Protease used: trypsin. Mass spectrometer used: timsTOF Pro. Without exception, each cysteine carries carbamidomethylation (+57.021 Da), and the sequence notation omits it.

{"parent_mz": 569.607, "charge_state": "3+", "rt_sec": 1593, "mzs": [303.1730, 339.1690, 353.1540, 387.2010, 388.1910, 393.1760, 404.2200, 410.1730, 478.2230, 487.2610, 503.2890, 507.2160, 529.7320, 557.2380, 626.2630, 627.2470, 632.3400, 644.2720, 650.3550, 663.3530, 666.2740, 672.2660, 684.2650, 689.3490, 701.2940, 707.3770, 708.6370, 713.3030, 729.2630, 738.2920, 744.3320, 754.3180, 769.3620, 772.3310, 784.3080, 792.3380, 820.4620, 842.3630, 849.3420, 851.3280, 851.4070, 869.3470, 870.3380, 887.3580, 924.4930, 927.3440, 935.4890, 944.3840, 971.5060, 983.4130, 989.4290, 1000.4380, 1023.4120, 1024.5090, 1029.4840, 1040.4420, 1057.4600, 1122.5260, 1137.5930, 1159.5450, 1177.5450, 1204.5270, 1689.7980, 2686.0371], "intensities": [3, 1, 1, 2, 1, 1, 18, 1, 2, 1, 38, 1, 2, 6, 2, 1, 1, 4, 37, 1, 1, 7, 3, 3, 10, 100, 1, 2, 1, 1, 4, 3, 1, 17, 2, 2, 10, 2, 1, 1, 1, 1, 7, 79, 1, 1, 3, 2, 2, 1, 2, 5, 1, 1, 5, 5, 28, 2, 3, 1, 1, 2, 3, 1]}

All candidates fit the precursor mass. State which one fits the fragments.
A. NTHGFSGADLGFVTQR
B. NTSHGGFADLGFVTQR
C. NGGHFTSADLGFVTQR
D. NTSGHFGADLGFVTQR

NTHGFSGADLGFVTQR (A).

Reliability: 0.99
Identified fragments: 303.1730: y2 | 353.1540: b3 | 404.2200: y3 | 410.1730: b4 | 503.2890: y4 | 557.2380: b5 | 626.2630: b6-H2O | 627.2470: b6-NH3 | 632.3400: y5-H2O | 644.2720: b6 | 650.3550: y5 | 684.2650: b7-NH3 | 701.2940: b7 | 707.3770: y6 | 744.3320: a8 | 754.3180: b8-H2O | 772.3310: b8 | 820.4620: y7 | 869.3470: b9-H2O | 870.3380: b9-NH3 | 887.3580: b9 | 935.4890: y8 | 983.4130: b10-NH3 | 1000.4380: b10 | 1040.4420: b11-NH3 | 1057.4600: b11 | 1204.5270: b12